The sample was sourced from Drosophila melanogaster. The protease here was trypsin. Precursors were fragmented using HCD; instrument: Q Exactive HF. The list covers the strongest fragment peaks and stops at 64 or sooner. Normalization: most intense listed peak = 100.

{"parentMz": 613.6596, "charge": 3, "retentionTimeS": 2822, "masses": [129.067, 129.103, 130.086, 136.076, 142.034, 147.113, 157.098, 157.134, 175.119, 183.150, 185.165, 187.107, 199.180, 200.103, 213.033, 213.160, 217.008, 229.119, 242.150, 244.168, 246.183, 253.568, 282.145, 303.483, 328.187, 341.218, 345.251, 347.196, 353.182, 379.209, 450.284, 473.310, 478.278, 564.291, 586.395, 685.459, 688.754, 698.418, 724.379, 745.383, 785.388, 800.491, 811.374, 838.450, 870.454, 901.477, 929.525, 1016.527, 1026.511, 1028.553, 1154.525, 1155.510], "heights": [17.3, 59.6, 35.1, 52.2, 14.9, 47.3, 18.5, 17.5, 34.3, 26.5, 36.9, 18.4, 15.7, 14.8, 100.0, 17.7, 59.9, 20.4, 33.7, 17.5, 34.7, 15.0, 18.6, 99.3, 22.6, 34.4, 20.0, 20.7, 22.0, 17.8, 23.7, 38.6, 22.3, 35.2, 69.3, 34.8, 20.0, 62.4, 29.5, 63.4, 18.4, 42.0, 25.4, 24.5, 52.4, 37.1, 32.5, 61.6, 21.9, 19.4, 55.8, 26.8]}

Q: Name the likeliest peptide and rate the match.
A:
  VGIAHVM(+15.99)ADEDVIQVVK (prob. 99%)

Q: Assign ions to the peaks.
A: 129.103 = a(2), 130.086 = y(1)-NH3, 147.113 = y(1), 157.098 = b(2), 242.150 = int GIA, 246.183 = y(2), 328.187 = int DVI, 341.218 = b(4), 345.251 = y(3), 379.209 = int GIAH, 450.284 = a(5), 473.310 = y(4), 478.278 = b(5), 586.395 = y(5), 685.459 = y(6), 724.379 = b(7), 785.388 = y(14)++, 800.491 = y(7), 838.450 = y(16)-CH4SO++, 870.454 = y(16)++, 929.525 = y(8), 1154.525 = b(11)

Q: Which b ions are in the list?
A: b2, b4, b5, b7 and b11.

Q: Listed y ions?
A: y1, y2, y3, y4, y5, y6, y7, y8, y14 and y16.